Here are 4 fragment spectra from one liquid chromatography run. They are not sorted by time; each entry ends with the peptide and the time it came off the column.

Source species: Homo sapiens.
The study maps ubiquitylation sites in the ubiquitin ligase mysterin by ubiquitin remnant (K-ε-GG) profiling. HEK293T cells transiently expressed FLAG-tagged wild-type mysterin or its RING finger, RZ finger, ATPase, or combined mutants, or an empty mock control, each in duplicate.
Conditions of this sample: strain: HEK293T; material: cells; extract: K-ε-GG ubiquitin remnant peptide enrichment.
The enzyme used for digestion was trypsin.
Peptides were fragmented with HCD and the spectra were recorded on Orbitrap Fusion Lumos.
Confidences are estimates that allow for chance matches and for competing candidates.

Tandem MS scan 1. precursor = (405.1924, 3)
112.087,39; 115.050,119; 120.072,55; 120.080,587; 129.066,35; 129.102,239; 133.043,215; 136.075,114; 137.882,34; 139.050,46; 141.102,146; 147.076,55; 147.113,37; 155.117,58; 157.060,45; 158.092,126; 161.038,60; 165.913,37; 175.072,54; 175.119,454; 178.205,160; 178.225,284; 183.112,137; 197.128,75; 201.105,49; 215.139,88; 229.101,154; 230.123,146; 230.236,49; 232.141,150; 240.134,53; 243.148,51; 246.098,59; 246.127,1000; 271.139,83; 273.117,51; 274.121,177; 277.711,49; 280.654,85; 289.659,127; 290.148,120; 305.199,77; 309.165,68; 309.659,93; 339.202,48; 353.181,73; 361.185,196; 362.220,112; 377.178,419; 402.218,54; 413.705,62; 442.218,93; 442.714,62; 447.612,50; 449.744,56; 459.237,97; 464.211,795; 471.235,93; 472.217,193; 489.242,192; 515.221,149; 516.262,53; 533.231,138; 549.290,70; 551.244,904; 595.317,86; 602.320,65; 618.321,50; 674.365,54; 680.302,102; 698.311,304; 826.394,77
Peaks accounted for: y1 at 175.119 | y2 at 290.148 | y3 at 377.178 | y4 at 464.211 | y5 at 551.244 | y6 at 698.311 | b2 at 274.121 | b3 at 516.262 | y1-NH3 at 158.092 | y2-NH3 at 273.117 | y5-H2O at 533.231 | y6-H2O at 680.302 | a1 at 133.043 | a2 at 246.127 | internal SS-CO at 147.076 | internal SS-H2O at 157.060 | internal SS at 175.072 | imm R-NH3 at 112.087 | imm F at 120.080
Best match: C(cam)IK(gg)FSSSDR
Assignment confidence: very high, 99%
Elution time: 38.2 minutes

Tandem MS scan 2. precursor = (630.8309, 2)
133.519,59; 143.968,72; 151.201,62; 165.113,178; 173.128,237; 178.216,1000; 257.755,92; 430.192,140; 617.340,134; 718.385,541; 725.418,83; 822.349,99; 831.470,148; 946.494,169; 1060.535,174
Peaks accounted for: y4 at 617.340 | y5 at 718.385 | y6 at 831.470 | y7 at 946.494 | y8 at 1060.535 | b4 at 430.192 | a2 at 173.128
Best match: SLNDITAK(gg)ER
Assignment confidence: very high, 99%
Elution time: 43.5 minutes

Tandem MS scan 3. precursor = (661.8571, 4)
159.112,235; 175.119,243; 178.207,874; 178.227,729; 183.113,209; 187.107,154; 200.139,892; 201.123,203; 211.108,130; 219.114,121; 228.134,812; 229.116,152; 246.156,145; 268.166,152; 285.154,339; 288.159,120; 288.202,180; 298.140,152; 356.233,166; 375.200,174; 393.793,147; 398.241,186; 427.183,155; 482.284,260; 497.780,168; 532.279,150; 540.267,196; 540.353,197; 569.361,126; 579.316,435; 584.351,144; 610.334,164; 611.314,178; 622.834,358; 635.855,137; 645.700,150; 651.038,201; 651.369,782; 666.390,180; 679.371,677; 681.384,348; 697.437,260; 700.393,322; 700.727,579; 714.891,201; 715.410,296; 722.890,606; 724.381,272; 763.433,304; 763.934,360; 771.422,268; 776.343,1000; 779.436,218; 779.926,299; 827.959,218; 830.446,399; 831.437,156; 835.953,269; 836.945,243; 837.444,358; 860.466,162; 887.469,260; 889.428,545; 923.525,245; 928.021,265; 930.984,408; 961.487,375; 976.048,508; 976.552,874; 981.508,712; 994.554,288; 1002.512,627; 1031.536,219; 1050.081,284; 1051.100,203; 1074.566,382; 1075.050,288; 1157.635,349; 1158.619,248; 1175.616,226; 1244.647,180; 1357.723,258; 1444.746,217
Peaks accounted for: y1 at 175.119 | y2 at 246.156 | y4 at 482.284 | y5 at 610.334 | y6 at 681.384 | y7 at 923.525 | y8 at 994.554 | y8++ at 497.780 | y9 at 1157.635 | y9++ at 579.316 | y10++ at 635.855 | y11 at 1357.723 | y11++ at 679.371 | y12 at 1444.746 | y12++ at 722.890 | y13++ at 779.436 | y14++ at 836.945 | y15++ at 887.469 | y16++ at 930.984 | y17++ at 981.508 | y19++ at 1074.566 | b2 at 228.134 | b3 at 285.154 | b4 at 398.241 | b6 at 584.351 | b2-NH3 at 211.108 | b7-NH3 at 666.390 | a2 at 200.139 | y14++ 13C at 837.444
Best match: NLGIVSVTSTDISSLYAK(gg)AQHVAR
Assignment confidence: very high, 99%
Elution time: 88.0 minutes

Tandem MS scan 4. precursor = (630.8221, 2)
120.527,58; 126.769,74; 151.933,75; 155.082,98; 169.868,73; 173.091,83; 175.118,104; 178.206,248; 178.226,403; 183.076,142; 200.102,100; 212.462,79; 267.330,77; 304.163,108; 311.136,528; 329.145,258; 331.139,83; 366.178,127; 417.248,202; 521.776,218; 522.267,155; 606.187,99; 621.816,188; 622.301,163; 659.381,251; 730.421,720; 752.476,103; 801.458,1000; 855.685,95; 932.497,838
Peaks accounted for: y1 at 175.118 | y2 at 304.163 | y3 at 417.248 | y4 at 659.381 | y5 at 730.421 | y6 at 801.458 | y7 at 932.497 | b3 at 329.145 | y8-H2O++ at 521.776 | y8-NH3++ at 522.267 | b2-H2O at 183.076 | b3-H2O at 311.136 | a2 at 173.091 | prec-H2O++ at 621.816 | prec-NH3++ at 622.301 | internal AQ at 200.102
Best match: EAQMAAK(gg)LER
Assignment confidence: very high, 99%
Elution time: 42.1 minutes